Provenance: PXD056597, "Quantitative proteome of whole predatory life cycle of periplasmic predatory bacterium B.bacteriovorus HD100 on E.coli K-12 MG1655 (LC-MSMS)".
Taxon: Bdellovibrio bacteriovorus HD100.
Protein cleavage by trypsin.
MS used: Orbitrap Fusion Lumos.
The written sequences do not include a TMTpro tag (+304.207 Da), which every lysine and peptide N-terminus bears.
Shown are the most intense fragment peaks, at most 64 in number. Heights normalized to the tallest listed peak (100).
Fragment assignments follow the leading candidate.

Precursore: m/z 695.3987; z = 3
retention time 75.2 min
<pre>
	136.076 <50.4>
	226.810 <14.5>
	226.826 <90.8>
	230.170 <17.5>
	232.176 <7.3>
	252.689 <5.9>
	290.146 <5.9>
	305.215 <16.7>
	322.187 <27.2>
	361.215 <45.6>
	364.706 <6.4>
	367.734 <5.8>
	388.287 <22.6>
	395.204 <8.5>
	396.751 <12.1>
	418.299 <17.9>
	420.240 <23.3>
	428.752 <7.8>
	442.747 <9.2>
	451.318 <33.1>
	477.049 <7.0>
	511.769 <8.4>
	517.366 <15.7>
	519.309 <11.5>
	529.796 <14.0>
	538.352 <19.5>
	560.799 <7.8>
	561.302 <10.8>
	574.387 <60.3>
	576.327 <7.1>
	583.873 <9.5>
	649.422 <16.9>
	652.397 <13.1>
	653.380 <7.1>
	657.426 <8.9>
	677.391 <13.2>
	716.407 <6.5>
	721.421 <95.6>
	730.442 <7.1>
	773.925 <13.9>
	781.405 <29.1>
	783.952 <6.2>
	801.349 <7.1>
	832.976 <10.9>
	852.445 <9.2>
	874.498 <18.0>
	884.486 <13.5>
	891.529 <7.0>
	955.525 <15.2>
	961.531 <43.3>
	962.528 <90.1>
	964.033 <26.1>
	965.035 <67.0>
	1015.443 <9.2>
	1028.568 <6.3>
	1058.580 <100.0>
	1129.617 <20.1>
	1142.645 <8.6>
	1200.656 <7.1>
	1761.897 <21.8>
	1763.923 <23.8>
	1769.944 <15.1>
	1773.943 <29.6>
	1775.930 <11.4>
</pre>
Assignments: 451.318 (y1+ +K), 538.352 (y2+ +S), 653.380 (y3+ +D), 652.397 (y6++ +AFK), 832.976 (y9++ +VFD), 420.240 (b1+ +D), 519.309 (b2+ +V), 781.405 (b4+ +FD), 852.445 (b5+ +A), 716.407 (b7++ +FK), 773.925 (b8++ +D), 305.215 (cleaved tag)
Candidates, best first:
#1 DVFDAFKDSK (90%)
Mods: only the fixed ones
Elemental formula: C77[13C]21H153N15[15N]6O27
Precursor mass error: -1.4 ppm
Intensity explained: 14%
Bond coverage: 7 of 9
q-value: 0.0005
Protein's organism: Bdellovibrio bacteriovorus
Precursor neutral mass: 2083.174 Da
Order not shown by the fragments: F3-D4, F6-K7